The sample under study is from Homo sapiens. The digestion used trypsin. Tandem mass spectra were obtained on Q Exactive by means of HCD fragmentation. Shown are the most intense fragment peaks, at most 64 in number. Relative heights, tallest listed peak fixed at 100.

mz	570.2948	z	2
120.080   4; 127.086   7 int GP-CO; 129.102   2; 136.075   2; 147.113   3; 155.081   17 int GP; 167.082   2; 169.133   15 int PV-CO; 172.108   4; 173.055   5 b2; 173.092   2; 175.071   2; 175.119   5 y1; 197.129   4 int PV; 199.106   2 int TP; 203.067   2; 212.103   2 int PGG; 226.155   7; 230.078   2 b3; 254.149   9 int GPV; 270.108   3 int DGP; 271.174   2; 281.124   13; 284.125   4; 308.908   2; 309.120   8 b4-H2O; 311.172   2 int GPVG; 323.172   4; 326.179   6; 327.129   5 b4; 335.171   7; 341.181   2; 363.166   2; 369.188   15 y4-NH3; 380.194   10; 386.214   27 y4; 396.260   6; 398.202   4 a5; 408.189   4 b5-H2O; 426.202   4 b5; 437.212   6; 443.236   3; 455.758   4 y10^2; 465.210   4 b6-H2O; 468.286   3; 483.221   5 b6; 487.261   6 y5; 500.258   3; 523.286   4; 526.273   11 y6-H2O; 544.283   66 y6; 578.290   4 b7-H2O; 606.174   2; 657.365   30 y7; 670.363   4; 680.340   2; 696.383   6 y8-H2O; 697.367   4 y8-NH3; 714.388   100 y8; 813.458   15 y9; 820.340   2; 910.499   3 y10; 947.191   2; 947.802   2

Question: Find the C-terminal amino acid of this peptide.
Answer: It is arginine (R).

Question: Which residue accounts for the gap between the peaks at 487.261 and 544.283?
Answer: Taking the difference yields 57.022, in agreement with glycine (G), residue mass 57.021.

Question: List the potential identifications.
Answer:
- GDGPVGLGTPGGR	99%

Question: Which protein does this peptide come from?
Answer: Sodium- and chloride-dependent creatine transporter 1 (SLC6A8, P48029), residues 34 to 46.

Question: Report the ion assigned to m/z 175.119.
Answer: m/z 175.119 = y1; the last residue (R), charge 1+.

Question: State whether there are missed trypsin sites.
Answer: It has none.

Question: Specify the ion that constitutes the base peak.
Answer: m/z 714.388 is y8: the last 8 residues (GLGTPGGR), charge 1+.